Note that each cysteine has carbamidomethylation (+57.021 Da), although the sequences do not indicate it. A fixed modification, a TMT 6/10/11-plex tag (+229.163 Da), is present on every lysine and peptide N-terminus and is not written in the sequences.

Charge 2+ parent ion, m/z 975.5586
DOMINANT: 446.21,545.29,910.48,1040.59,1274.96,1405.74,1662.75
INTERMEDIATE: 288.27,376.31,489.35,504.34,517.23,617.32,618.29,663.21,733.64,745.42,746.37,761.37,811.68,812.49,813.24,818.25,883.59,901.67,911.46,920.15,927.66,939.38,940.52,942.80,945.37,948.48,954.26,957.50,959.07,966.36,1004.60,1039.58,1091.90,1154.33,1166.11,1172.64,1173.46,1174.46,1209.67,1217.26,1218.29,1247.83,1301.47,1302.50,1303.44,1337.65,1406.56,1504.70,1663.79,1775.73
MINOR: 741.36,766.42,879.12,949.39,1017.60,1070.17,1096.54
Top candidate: SEVPVGLEPISPLDLR, 0.99
Modified residues: only the fixed ones
Monoisotopic mass: 1949.1036 Da
Matched intensity: 42%
Bonds covered: 7 of 15
From protein: Histone deacetylase 9 (HDAC9, Q9UKV0)
Protein's organism: Homo sapiens
Order not fixed by the main ion series: S1-E2, P4-V5, G6-L7, P9-S11, P12-D14, L15-R16
Peak identities:
288.27: y2
446.21: b2
517.23: a3
545.29: b3
741.36: b5
883.59: a7
910.48: y8
911.46: b7
966.36: p-H2O^2
1039.58: y9
1040.59: b8
1209.67: y11
1337.65: b11
1405.74: y13
1406.56: y13 isotope
1504.70: y14
1662.75: b14
1663.79: b14 isotope

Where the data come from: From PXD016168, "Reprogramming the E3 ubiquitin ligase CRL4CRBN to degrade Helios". This one is from Homo sapiens. Recorded for this sample: run type: fraction series; strain: Jurkat; material: cells; health: T-cell acute lymphoblastic leukemia cell line; time: 4 hours; tmt channels: vehicle (DMSO) x3, ALV1 1 µM, ALV2 1 µM; fraction: 6. The proteins were cleaved with trypsin. Peptides were fragmented with CID and the spectra were recorded on Orbitrap Fusion Lumos. MS2 resolution: low (0.5 m/z tolerance).